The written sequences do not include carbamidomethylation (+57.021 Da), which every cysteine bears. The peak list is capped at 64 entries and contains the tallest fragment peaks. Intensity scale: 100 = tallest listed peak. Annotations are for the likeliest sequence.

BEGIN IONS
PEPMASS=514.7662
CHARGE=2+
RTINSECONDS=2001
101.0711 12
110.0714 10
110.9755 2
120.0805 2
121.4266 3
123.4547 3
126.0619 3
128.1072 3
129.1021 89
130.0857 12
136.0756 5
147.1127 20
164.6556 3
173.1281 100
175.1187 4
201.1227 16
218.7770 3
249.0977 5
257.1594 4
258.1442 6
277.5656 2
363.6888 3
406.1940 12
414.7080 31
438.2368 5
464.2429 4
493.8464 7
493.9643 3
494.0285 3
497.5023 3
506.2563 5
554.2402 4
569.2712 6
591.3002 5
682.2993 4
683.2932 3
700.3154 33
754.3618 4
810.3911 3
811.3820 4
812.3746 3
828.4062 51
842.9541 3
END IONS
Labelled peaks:
ion	m/z
y1	147.1127
y3	438.2368
y4	569.2712
y5	700.3154
y6	828.4062
y6^2	414.7080
y7^2	464.2429
b2	201.1227
b5	591.3002
b6	754.3618
y1-H2O	129.1021
y1-NH3	130.0857
y2-H2O	257.1594
y2-NH3	258.1442
y5-NH3	683.2932
y6-NH3	811.3820
y6-NH3^2	406.1940
a2	173.1281
parent-NH3^2	506.2563
imm. Q	101.0711
imm. Y	136.0756
Call: TVKMMYQK
Reliability: high, 99%
Other contenders: n/a
Precursor mass error: -1.6 ppm; From protein: Leukocyte elastase inhibitor (SERPINB1, P30740); Species: Homo sapiens; Precursor neutral mass: 1027.518 Da; Order not shown by the fragments: none

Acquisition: Organism(s): Homo sapiens. The protease used was trypsin. Method used for fragmentation: HCD.